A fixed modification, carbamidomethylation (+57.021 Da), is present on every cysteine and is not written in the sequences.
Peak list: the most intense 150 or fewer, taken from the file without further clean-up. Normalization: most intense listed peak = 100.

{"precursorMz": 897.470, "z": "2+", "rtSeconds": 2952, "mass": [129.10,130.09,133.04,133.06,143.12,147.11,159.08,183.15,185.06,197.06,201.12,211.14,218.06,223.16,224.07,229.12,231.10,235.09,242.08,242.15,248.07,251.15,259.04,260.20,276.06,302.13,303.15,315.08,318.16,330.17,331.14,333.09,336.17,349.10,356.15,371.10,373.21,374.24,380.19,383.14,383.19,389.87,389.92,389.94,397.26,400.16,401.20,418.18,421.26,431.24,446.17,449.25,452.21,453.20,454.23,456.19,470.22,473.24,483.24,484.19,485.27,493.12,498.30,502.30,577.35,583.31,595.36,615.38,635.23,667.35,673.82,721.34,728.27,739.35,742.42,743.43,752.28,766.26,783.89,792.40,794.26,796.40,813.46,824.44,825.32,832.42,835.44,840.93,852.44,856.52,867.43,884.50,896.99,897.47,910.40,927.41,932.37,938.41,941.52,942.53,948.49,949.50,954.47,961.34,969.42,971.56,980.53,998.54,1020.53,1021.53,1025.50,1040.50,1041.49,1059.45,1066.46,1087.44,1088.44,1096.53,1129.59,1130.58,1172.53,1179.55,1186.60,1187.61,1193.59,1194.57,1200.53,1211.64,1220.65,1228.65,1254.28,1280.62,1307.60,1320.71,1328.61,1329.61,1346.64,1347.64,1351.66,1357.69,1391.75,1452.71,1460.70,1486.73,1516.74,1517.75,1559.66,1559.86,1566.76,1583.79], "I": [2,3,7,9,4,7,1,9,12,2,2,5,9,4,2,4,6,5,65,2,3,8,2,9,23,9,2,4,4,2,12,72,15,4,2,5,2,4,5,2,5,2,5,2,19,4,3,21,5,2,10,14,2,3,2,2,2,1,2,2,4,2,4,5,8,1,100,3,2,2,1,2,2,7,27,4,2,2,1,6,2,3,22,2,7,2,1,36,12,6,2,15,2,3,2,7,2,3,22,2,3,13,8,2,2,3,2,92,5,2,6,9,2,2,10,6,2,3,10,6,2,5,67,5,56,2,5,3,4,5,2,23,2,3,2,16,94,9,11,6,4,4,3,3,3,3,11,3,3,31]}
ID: LPPEEQEDLQIQNLK
Conf.: 90%
Lower-ranked matches: none close
Molecular formula: C78H128N20O28
Explained intensity: 13%
Measured neutral mass: 1792.925 Da
Stretches of unproven order: Q6-E7, L9-Q10
Assignments: 147.11 y1; 260.20 y2; 374.24 y3; 502.30 y4; 615.38 y5; 856.52 y7; 971.56 y8; 1228.65 y10; 1357.69 y11; 1486.73 y12; 1583.79 y13; 792.40 y13^2+; 840.93 y14^2+; 211.14 b2; 938.41 b8; 1179.55 b10; 129.10 y1-18; 130.09 y1-17; 485.27 y4-17; 1211.64 y10-17; 1566.76 y13-17; 783.89 y13-17^2+; 832.42 y14-17^2+; 1516.74 b13-18; 183.15 a2; 897.47 precursor^2+; 1517.75 b13-18 isotope
Probably co-isolated: DCGICGMGGAAFPTHIK, charge 2, m/z 896.40; its peaks: 276.06 b2; 333.09 b3; 397.26 y3; 446.17 b4; 498.30 y4; 595.36 y5; 742.42 y6; 794.26 b7; 813.46 y7; 884.50 y8; 941.52 y9; 998.54 y10; 1129.59 y11; 1186.60 y12; 1346.64 y13

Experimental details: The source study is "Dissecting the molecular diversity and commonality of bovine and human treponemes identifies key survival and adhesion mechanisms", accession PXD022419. The sample: organism: Treponema phagedenis; material: cell pellet. Protease used: trypsin. The experiment used Q Exactive as its mass spectrometer.